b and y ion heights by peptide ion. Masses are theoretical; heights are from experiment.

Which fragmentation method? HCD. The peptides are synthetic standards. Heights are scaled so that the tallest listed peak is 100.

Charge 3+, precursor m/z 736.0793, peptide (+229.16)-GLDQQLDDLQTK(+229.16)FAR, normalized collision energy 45
515.303,100 (b3)
175.119,33 (y1)
287.192,30 (b1)
643.361,29 (b4)
400.276,26 (b2)
771.420,22 (b5)
1114.558,14 (b8)
546.840,13 (y7++)
393.224,8 (y3)
999.531,8 (b7)
1092.673,8 (y7)
246.156,6 (y2)
851.530,6 (y5)
604.353,5 (y8++)
979.589,5 (y6)
1207.700,5 (y8)
884.504,4 (b6)
1322.727,4 (y9)
750.482,3 (y4)
1435.811,3 (y10)
490.298,2 (y6++)
718.409,2 (y10++)
1016.559,2 (b14++)
1227.642,2 (b9)
375.745,1 (y4++)
426.269,1 (y5++)

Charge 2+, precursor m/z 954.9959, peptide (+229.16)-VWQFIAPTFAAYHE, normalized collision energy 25
285.119,100 (y2)
974.566,44 (b6)
448.183,30 (y3)
329.239,24 (b1)
881.469,23 (b13++)
903.529,23 (b5)
935.426,17 (y8)
519.220,15 (y4)
643.377,10 (b3)
790.445,10 (b4)
590.257,9 (y5)
515.318,8 (b2)
1006.463,8 (y9)
1461.809,6 (b11)
1624.873,5 (b12)
737.325,3 (y6)
1119.547,3 (y10)
1172.667,3 (b8)
1319.735,3 (b9)
1390.772,3 (b10)
1266.615,2 (y11)
1580.753,1 (y13)

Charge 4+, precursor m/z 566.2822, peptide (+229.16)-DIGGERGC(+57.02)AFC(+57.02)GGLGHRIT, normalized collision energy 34
573.282,100 (b9++)
583.331,61 (y5)
646.816,60 (b10++)
783.853,55 (b13++)
559.282,49 (y10++)
537.764,38 (b8++)
810.458,22 (y8)
292.169,16 (y5++)
526.310,15 (y4)
755.342,13 (b12++)
263.658,11 (y4++)
345.197,11 (b1)
753.437,11 (y7)
696.415,9 (y6)
389.251,8 (y3)
726.832,7 (b11++)
970.489,7 (y9)
348.711,6 (y6++)
677.326,6 (b17+++)
405.733,5 (y8++)
458.281,5 (b2)
120.066,4 (y1)
377.222,3 (y7++)
429.238,3 (b6++)
457.748,3 (b7++)
485.748,3 (y9++)
515.303,3 (b3)
701.367,3 (b5)
572.324,2 (b4)
840.395,2 (b14++)
868.906,2 (b15++)
564.268,1 (y15+++)

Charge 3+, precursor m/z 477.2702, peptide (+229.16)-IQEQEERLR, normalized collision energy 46
343.254,100 (b1)
175.119,94 (y1)
471.313,69 (b2)
288.203,40 (y2)
600.355,27 (b3)
287.177,23 (y4++)
222.656,16 (y3++)
728.414,9 (b4)
415.728,6 (y6++)
544.278,6 (y8++)
444.304,5 (y3)
628.346,4 (b8++)
959.490,4 (y7)
830.448,3 (y6)
857.457,3 (b5)
986.499,3 (b6)
480.249,2 (y7++)
571.804,2 (b7++)
702.389,2 (y5)

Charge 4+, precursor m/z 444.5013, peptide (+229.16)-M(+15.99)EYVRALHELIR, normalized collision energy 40
175.119,100 (y1)
530.330,89 (y4)
401.287,80 (y3)
288.203,48 (y2)
462.744,28 (b5++)
334.198,15 (y5++)
498.263,15 (b6++)
667.389,15 (y5)
554.805,13 (b7++)
506.248,11 (b2)
553.843,9 (y9++)
377.206,7 (b1)
635.375,7 (y10++)
851.510,7 (y7)
504.309,4 (y8++)
669.312,4 (b3)
699.896,4 (y11++)
780.473,4 (y6)
426.259,2 (y7++)
623.334,2 (b8++)

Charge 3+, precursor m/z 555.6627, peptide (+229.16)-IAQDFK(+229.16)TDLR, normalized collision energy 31
689.393,100 (b8++)
288.203,71 (y2)
504.806,15 (y6++)
657.377,9 (b4)
175.119,5 (y1)
343.254,3 (b1)
581.355,3 (b6++)
661.867,3 (y9++)
745.935,3 (b9++)
414.291,1 (b2)
542.350,1 (b3)
631.879,1 (b7++)